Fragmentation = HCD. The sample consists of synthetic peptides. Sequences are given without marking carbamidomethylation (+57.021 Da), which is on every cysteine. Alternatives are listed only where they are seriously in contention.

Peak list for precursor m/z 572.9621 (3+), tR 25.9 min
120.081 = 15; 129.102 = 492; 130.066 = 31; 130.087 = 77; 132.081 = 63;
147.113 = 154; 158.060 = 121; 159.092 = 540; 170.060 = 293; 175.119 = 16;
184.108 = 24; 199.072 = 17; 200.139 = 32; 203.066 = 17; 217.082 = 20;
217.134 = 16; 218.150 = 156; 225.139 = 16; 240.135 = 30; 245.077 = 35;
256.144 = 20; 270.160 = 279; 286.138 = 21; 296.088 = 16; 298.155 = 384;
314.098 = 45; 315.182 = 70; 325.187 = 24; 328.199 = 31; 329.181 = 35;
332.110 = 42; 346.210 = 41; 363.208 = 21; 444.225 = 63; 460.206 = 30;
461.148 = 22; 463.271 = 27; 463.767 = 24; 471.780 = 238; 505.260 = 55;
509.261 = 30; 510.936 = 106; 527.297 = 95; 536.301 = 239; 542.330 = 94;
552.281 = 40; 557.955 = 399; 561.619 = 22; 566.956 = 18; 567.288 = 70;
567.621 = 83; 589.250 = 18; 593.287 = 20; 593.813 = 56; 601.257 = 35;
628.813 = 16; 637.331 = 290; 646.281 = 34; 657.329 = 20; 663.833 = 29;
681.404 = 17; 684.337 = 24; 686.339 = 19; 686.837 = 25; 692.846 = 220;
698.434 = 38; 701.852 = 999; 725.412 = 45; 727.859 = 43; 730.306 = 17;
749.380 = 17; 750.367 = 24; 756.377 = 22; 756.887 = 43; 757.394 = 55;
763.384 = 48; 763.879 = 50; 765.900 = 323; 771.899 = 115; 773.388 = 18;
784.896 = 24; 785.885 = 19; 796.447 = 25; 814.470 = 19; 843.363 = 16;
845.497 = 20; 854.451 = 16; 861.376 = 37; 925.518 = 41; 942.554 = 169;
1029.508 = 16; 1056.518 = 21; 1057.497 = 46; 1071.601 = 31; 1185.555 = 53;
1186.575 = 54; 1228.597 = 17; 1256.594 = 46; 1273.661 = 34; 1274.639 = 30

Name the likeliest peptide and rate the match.
WKESDEPFRPVQAK [99%]

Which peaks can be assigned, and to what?
120.081 = immonium F | 129.102 = y1-H2O | 130.087 = y1-NH3 | 147.113 = y1 | 159.092 = immonium W | 199.072 = ES-H2O internal | 200.139 = y2-H2O | 203.066 = SD internal | 217.082 = ES internal | 218.150 = y2 | 245.077 = DE internal | 298.155 = b2-NH3 | 314.098 = ESD-H2O internal | 315.182 = b2 | 325.187 = PVQ internal | 328.199 = y3-H2O | 329.181 = y3-NH3 | 332.110 = ESD internal | 346.210 = y3 | 444.225 = b3 | 460.206 = KESD internal | 463.271 = y8-NH3^2 | 471.780 = y8^2 | 510.936 = y13^3 | 527.297 = y9-H2O^2 | 536.301 = y9^2 | 542.330 = y5 | 566.956 = precursor-H2O^3 | 567.288 = precursor-NH3^3 | 567.621 = precursor-NH3^3+i | 593.813 = y10^2 | 628.813 = y11-NH3^2 | 637.331 = y11^2 | 646.281 = b5 | 681.404 = y6-NH3 | 686.339 = b11^2 | 686.837 = b11^2+i | 692.846 = y12-H2O^2 | 698.434 = y6 | 701.852 = y12^2 | 725.412 = PFRPVQ internal | 750.367 = b12^2 | 757.394 = y13-NH3^2 | 765.900 = y13^2 | 785.885 = b13^2 | 845.497 = y7 | 925.518 = y8-NH3 | 942.554 = y8 | 1071.601 = y9 | 1273.661 = y11